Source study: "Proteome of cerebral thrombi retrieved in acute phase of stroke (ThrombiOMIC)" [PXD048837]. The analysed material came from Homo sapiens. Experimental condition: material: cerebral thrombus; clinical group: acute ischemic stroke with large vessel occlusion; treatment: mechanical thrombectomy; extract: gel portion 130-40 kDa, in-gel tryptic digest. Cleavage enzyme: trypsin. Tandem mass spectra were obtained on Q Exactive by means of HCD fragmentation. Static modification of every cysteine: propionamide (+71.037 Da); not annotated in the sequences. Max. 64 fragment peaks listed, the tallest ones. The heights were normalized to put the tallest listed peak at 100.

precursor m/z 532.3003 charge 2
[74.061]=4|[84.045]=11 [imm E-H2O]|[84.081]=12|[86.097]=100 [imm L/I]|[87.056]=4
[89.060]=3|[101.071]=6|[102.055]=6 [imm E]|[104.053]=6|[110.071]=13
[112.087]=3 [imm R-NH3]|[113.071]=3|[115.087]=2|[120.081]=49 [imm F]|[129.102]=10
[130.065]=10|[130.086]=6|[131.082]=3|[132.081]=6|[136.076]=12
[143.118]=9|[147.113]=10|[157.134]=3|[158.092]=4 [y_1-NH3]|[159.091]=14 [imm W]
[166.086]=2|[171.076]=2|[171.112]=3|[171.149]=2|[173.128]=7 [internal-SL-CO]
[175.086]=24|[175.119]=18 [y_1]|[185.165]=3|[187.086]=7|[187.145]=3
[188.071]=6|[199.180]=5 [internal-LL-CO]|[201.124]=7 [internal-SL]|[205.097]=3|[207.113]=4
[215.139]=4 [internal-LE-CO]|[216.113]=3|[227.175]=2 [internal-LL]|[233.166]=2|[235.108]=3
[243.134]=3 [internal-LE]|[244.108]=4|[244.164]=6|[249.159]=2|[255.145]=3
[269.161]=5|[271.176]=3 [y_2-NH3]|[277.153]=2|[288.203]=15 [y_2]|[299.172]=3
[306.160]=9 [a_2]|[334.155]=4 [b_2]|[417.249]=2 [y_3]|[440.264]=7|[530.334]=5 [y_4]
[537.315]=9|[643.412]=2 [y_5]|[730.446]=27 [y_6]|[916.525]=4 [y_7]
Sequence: FWSLLELR
Certainty: 0.99
Chemical formula: C52H78N12O12
Calculated monoisotopic mass: 1062.5862 Da
Error: -0.2 ppm
Explained intensity: 57%
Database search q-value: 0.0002
Protein's organism: Homo sapiens
Peptide ends: one end was not made by the enzyme
Order not shown by the fragments: none